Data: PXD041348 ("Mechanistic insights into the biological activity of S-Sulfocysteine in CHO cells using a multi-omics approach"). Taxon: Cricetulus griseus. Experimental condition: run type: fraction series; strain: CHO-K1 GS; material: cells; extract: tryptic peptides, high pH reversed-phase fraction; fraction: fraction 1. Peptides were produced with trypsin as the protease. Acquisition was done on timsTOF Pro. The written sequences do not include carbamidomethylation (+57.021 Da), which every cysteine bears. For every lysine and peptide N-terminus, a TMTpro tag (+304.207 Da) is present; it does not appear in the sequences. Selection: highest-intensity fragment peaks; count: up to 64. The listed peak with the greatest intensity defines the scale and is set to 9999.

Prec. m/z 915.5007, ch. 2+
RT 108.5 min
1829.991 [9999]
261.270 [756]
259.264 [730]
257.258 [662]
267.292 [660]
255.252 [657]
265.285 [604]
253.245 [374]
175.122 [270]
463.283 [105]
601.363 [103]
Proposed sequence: ASPSGAPLEDVVIDR
Assignment confidence: 60%
Precursor neutral mass: 1828.987 Da
Ions assigned:
- y_1, 175.122
- b_2, 463.283
- y_5, 601.363
- precursor, 1829.991